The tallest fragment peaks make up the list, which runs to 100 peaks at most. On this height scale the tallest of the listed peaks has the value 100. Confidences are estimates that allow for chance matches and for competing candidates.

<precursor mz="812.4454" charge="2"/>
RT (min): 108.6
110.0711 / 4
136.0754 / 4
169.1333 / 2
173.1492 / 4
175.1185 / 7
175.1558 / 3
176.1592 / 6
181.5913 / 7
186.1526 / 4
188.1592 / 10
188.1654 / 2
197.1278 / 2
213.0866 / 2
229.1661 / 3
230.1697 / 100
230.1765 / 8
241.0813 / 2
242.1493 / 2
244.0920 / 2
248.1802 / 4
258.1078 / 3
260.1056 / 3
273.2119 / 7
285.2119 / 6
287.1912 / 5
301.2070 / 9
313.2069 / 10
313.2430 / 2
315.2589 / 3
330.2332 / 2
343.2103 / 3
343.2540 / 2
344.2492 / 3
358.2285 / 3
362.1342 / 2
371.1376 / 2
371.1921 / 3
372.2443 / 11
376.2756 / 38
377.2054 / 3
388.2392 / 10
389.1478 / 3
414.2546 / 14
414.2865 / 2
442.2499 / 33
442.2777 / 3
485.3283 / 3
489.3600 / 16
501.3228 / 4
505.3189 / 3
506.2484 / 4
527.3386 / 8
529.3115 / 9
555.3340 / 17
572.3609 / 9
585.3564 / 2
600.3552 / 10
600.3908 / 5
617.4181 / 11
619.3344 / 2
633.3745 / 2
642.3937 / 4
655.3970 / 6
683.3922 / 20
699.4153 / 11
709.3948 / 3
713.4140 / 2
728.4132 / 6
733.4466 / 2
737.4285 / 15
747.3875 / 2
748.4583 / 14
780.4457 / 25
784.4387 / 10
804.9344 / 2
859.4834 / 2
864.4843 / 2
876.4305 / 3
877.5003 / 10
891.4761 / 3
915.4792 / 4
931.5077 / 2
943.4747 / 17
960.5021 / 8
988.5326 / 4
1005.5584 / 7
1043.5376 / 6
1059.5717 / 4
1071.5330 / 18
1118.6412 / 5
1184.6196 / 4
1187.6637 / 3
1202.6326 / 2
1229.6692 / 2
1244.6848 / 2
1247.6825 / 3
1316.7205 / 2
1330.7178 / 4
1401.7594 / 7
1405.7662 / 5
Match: (+229.16)-M(+15.99)EIQEMQLK(+229.16)
Estimated confidence: 0.50
Lower-ranked matches: (+229.16)-M(+15.99)ELQEMQLK(+229.16) (0.50)
Measured neutral mass: 1622.876 Da
Annotation for the first candidate: 230.1697 = intact tag; 376.2756 = y1; 377.2054 = b1; 442.2499 = b2-CH4SO; 489.3600 = y2; 506.2484 = b2; 555.3340 = b3-CH4SO; 600.3908 = y3-NH3; 617.4181 = y3; 619.3344 = b3; 683.3922 = b4-CH4SO; 747.3875 = b4; 748.4583 = y4; 780.4457 = p-CH4SO^2+; 859.4834 = y5-H2O; 876.4305 = b5; 877.5003 = y5; 943.4747 = b6-CH4SO; 988.5326 = y6-NH3; 1005.5584 = y6; 1071.5330 = b7-CH4SO; 1118.6412 = y7; 1184.6196 = b8-CH4SO; 1229.6692 = y8-H2O; 1247.6825 = y8

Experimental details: This sample is of Sus scrofa domesticus origin. Conditions of this sample: material: lung tissue; tmt mix: control and hydrogen sulfide inhalation lung samples; fraction: fraction 4. Proteolysis was carried out with trypsin. Spectra from Orbitrap Fusion Lumos, fragmentation method HCD.